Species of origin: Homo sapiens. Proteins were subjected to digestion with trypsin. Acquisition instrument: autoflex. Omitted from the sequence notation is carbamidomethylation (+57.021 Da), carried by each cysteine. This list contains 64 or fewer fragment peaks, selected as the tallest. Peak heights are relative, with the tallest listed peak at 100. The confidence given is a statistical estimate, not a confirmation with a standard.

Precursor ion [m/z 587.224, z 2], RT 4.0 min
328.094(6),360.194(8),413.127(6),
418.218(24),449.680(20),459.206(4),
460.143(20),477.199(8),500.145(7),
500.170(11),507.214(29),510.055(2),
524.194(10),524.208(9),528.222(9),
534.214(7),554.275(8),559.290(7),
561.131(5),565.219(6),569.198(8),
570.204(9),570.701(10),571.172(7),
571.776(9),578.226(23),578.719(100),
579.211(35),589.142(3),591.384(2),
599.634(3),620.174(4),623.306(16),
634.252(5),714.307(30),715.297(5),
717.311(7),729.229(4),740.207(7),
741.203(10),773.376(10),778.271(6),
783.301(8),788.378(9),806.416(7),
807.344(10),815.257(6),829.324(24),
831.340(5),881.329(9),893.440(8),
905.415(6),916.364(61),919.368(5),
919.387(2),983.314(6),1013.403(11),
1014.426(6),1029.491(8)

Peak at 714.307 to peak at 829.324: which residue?
The spacing comes out at 115.017. That corresponds to aspartate (D), residue mass 115.027.

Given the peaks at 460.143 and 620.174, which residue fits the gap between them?
gap=160.031; residue=cysteine (C) with carbamidomethylation; residue mass=160.031

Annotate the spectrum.
360.194 y(3) | 554.275 y(5) | 714.307 y(6) | 829.324 y(7) | 916.364 y(8) | 1013.403 y(9) | 507.214 y(9)²⁺ | 460.143 b(4) | 620.174 b(5) | 500.170 b(9)²⁺ | 449.680 y(8)-H2O²⁺ | 578.226 parent-H2O²⁺ | 578.719 parent-NH3²⁺

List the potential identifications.
CPSDCHGQGR - 99%

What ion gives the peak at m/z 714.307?
At m/z 714.307 the ion is y(6), which denotes the last 6 residues (CHGQGR), charge 1+.

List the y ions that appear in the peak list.
y3, y5, y6, y7, y8 and y9.

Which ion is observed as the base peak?
The ion observed at m/z 578.719 is parent-NH3²⁺. It represents the whole peptide after loss of ammonia.